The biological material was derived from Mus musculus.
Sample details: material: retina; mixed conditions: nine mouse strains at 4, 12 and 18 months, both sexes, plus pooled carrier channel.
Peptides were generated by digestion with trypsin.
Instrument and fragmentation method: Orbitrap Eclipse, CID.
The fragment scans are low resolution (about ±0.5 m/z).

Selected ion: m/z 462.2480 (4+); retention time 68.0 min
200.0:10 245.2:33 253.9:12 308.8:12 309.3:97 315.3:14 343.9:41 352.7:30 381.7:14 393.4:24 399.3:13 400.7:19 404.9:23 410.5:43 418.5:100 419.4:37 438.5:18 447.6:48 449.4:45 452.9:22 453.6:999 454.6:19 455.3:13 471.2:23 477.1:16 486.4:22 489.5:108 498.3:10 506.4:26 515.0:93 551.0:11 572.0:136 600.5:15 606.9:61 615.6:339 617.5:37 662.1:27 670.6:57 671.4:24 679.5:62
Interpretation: (tmtpro)-LAQSNGWGVMVSHR 99%
Elemental formula: C74[13C]7H129N23[15N]2O22S
Monoisotopic mass: 1844.9640 Da
Precursor mass error: -0.6 ppm
Matched intensity: 75%
Backbone bonds with an ion: 7 of 13
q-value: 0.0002
Neutral mass: 1844.963 Da
Order not fixed by the main ion series: G8-R14
Labelled peaks: 453.6 (y12+++), 615.6 (y11++), 572.0 (y10++), 489.5 (b2), 418.5 (b1), 309.3 (b3++), 515.0 (y9++), 679.5 (y12++), 617.5 (b3), 419.4 (b1 iso1), 393.4 (y7++), 486.4 (y8++)